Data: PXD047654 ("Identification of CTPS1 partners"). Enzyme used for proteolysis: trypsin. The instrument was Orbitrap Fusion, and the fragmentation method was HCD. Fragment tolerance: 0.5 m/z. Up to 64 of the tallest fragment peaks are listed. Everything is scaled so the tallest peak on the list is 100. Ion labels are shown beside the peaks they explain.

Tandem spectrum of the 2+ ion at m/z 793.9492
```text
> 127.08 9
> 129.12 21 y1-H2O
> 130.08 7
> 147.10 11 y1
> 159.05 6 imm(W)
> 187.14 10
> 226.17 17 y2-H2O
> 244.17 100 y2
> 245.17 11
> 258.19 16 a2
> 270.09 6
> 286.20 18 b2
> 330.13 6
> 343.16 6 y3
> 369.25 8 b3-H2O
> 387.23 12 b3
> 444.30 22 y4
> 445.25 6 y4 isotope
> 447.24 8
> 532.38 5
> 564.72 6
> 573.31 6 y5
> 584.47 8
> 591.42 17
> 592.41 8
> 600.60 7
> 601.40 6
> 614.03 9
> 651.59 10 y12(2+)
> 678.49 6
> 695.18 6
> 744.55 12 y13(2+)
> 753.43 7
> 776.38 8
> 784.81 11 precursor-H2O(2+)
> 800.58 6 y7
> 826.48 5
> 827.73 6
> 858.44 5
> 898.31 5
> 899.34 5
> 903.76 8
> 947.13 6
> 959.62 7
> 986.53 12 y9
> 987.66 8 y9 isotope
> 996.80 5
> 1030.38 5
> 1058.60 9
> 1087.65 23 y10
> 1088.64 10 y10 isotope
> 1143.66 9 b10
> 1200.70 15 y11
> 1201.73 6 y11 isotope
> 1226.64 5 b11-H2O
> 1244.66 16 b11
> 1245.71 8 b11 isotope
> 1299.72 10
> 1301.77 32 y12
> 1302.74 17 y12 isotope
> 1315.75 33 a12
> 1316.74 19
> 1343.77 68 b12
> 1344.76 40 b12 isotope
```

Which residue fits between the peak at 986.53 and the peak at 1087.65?
The spacing of 101.12 matches threonine (T), whose residue mass is 101.05.

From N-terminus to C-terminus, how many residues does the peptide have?
Peptide length = 14 residues.

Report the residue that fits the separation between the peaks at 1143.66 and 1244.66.
The difference is 101.00, which corresponds to threonine (T), residue mass 101.05.

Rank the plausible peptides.
VWTITSVRAETVPK
Confidence: 0.99

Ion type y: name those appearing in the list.
y1, y2, y3, y4, y5, y7, y9, y10, y11, y12 and y13.